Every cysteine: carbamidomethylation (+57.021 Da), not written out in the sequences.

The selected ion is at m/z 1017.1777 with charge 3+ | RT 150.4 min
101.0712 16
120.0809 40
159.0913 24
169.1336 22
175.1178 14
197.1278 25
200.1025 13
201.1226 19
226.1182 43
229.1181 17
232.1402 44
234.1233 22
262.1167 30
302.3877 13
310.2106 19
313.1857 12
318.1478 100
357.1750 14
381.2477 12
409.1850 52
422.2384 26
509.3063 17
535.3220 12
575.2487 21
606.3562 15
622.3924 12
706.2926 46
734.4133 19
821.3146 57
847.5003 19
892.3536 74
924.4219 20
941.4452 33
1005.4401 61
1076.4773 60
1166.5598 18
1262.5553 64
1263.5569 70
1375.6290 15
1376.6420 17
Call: NFFFQSGLPQPVLAQIWALADMNNDGR (confidence 90%)
Modifications: none | Molecular formula: C139H205N37O39S | Intensity explained: 84% | Cleavages seen: 14 of 26 | From protein: Intersectin-1 (Itsn1, Q9Z0R4) | Residues: 46-72 | Taxon: Mus musculus | Observed mass: 3048.511 Da | Order not fixed by the main ion series: N1-F2, F4-L8, P9-Q10, P11-Q15, N23-D25
Assigned peaks:
  175.12 y1
  232.14 y2
  575.25 y5
  706.29 y6
  821.31 y7
  892.35 y8
  1005.44 y9
  1076.48 y10
  1262.56 y11
  1375.63 y12
  262.12 b2
  409.19 b3
  941.45 b8
  1166.56 b10
  924.42 b8-17
  234.12 a2
  169.13 int. PV-28
  197.13 int. PV
  200.10 int. AQ
  226.12 int. PQ
  310.21 int. PVL
  313.19 int. LAQ
  381.25 int. PVLA
  422.24 int. PQPV
  509.31 int. PVLAQ
  535.32 int. PQPVL
  606.36 int. PQPVLA
  622.39 int. PVLAQI
  101.07 imm. Q
  120.08 imm. F
  159.09 imm. W
  1263.56 y11+i
  1376.64 y12+i

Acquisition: Organisms in this study: Mus musculus and Rattus norvegicus. The sample: material: brain membrane fraction; treatment: none (input membranes); method: Q Exactive HF-X, HCD top25. The digest was prepared with trypsin. Ions fragmented via HCD.